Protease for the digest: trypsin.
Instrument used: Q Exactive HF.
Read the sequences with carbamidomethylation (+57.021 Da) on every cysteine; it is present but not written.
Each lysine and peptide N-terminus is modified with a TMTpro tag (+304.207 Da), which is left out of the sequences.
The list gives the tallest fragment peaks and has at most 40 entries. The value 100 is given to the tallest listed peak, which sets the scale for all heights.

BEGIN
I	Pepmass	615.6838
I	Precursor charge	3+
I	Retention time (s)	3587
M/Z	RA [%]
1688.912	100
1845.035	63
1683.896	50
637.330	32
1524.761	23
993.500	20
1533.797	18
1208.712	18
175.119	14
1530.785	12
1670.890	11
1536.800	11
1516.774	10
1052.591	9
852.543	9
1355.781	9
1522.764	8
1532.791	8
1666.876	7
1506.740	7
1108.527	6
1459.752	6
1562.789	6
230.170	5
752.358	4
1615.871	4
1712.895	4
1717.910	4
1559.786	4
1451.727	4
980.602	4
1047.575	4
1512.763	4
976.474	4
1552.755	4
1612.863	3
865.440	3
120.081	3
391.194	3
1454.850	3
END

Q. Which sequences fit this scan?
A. KDQLDFVSER - very high

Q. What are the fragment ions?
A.
1845.035: precursor
637.330: y5
993.500: y8
1208.712: b5
175.119: y1
852.543: b2
1355.781: b6
1108.527: y9
752.358: y6
980.602: b3
976.474: y8-NH3
865.440: y7
120.081: imm(F)
391.194: y3
1454.850: b7

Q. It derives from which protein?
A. Dmx-like 2 (Dmxl2, F1M3W5), residues 1922 to 1931.

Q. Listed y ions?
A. y1, y3, y5, y6, y7, y8 and y9.

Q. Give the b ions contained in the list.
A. b2, b3, b5, b6 and b7.

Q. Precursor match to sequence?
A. Theory gives m/z 615.6836; the error is then +0.4 ppm.